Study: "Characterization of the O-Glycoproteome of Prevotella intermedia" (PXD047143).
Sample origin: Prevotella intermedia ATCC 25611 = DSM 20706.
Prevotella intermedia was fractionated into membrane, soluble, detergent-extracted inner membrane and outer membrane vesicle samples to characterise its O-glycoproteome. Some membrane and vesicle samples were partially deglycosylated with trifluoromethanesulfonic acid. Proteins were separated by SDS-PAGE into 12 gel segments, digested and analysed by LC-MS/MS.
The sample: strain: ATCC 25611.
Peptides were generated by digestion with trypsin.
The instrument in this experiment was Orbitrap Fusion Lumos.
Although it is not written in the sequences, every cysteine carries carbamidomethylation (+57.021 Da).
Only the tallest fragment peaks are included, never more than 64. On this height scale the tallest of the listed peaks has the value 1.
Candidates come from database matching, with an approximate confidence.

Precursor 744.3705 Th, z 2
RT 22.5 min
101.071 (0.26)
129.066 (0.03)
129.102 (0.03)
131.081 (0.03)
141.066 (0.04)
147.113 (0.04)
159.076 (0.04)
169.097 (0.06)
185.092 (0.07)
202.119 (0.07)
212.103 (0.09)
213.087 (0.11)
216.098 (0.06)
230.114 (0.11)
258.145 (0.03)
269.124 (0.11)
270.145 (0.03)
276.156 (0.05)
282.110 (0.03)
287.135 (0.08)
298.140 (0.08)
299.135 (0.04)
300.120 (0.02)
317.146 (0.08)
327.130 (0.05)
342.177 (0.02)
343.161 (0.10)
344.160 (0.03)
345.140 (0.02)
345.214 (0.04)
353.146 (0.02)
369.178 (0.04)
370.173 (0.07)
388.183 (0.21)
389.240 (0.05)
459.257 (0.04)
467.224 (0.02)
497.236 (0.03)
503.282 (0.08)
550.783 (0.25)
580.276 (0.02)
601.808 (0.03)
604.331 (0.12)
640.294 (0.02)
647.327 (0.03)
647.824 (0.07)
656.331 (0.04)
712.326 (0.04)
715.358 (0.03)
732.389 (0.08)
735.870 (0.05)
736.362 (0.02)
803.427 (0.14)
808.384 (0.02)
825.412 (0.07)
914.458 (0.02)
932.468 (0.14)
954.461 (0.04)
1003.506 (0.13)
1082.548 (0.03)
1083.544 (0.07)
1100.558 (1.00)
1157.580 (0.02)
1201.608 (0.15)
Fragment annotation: y10 1100.56 | immonium Q 101.07 | y10^2 550.78 | b4 388.18 | y11 1201.61 | y7 803.43 | y8 932.47 | y9 1003.51 | y5 604.33 | b3-H2O 269.12 | int. QT 230.11 | int. QT-H2O 212.10 | y6 732.39 | int. PAE 298.14 | b3 287.14 | y4 503.28 | int. SQT 317.15 | int. QT-CO 202.12 | b4-H2O 370.17 | int. PA 169.10 | int. SQ 216.10 | y2 276.16 | y3 389.24 | int. PAEA 369.18 | int. SQT-H2O 299.14 | y1 147.11 | b2-H2O 141.07 | b2 159.08 | y12-H2O^2 656.33 | int. PAEAQ 497.24 | a2 131.08 | y6-NH3 715.36 | int. TPA 270.15 | y10-H2O 1082.55 | y1-H2O 129.10 | int. QTN 344.16 | y2-H2O 258.15 | y8-H2O 914.46 | b5-H2O 467.22
Putative peptide: ASQTPAEAQTNLEK (prob. 0.99)
Modifications: none
Precursor error: +0.1 ppm
Cleavages seen: 12 of 13
Observed mass: 1486.726 Da
Order not shown by the fragments: A1-S2